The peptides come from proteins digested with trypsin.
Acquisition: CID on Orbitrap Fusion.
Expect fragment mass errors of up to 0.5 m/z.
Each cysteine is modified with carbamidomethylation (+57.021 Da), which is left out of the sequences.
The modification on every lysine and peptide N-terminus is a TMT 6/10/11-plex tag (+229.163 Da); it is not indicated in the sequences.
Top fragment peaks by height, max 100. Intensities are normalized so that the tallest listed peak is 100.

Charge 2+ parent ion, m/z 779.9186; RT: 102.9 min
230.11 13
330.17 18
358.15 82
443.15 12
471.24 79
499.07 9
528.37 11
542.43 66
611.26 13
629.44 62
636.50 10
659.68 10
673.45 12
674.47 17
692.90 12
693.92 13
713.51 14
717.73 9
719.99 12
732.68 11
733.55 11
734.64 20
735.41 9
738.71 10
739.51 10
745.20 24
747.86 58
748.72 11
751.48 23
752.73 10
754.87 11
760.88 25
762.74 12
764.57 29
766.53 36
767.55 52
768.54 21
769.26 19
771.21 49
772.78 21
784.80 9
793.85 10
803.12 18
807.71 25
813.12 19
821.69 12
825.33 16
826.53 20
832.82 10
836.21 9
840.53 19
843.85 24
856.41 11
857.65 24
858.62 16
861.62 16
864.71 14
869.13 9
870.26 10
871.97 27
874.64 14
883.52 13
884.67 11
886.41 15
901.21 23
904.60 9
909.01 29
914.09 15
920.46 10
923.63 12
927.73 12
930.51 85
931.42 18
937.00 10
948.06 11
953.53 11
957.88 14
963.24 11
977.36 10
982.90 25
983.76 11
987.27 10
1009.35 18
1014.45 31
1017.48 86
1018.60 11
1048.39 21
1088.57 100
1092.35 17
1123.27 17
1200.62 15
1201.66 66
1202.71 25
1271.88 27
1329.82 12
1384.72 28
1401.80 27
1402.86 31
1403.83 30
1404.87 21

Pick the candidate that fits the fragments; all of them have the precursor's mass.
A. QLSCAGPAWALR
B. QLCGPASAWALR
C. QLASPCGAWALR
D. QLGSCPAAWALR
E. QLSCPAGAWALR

QLASPCGAWALR, choice C. Compare the matched b and y ions: 9 for A, 10 for B, 14 for C, 11 for D and 10 for E.

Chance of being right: 0.99
Peak annotations:
1088.57  y(10)+
1017.48  y(9)+
930.51  y(8)+
358.15  b(1)+
471.24  b(2)+
542.43  b(3)+
1201.66  y(11)+
629.44  b(4)+
771.21  precursor-H2O++
1014.45  b(8)+
1384.72  b(11)+
1202.71  y(11)+ isotope
330.17  a(1)+
931.42  y(8)+ isotope
886.41  b(6)+
1200.62  b(9)+
673.45  y(6)+
528.37  y(4)-NH3+
1018.60  y(9)+ isotope